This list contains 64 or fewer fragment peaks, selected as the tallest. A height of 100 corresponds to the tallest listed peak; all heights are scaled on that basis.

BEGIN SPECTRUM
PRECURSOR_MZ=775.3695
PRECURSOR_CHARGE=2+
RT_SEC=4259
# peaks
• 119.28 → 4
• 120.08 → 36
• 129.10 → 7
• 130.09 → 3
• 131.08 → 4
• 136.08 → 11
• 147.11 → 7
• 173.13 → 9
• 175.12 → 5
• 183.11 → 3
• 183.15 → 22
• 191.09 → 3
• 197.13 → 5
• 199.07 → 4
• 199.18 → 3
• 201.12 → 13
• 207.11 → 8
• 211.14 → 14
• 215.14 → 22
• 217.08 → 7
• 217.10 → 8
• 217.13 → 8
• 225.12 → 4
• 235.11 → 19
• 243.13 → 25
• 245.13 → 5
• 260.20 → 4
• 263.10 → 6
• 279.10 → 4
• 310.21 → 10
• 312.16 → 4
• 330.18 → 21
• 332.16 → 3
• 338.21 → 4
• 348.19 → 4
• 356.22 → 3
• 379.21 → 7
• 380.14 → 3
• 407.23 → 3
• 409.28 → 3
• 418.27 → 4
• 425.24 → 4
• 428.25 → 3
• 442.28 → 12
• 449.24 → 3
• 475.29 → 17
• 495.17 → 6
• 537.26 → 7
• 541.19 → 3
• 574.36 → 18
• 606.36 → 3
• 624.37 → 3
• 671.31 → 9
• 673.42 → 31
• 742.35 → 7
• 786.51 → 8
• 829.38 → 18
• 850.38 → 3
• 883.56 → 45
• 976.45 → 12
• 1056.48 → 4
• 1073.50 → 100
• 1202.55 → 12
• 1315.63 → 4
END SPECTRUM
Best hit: FSLEPFSAYEGFR (confidence 0.99)
Mods: none | Molecular formula: C74H100N16O21 | Calculated monoisotopic mass: 1548.7249 Da | Precursor mass error: -0.3 ppm | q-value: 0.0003 | Neutral mass: 1548.724 Da | Order taken from the database: F1-S2, Y9-E10, G11-F12
Assignments: 120.08 [imm F]; 136.08 [imm Y]; 173.13 [internal SL-CO]; 175.12 [y1]; 183.11 [internal SL-H2O]; 201.12 [internal SL]; 207.11 [a2]; 217.10 [b2-H2O]; 217.13 [internal PF-CO]; 235.11 [b2]; 245.13 [internal PF]; 330.18 [b3-H2O]; 332.16 [internal PFS]; 348.19 [b3]; 379.21 [y3]; 537.26 [y9 2+]; 671.31 [y5]; 742.35 [y6]; 829.38 [y7]; 976.45 [y8]; 1056.48 [y9-NH3]; 1073.50 [y9]; 1202.55 [y10]; 1315.63 [y11]
Further peaks fit a co-eluting peptide: ELLSEYDFDGDGTPIVVGSALK (3+, m/z 775.72): 147.11 [y1]; 243.13 [b2]; 260.20 [y2]; 356.22 [b3]; 418.27 [y4]; 475.29 [y5]; 574.36 [y6]; 673.42 [y7]; 786.51 [y8]; 850.38 [b7]; 883.56 [y9]

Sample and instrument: Proteolytic enzyme: trypsin. Note that the data were acquired on Orbitrap Exploris 480 with HCD fragmentation.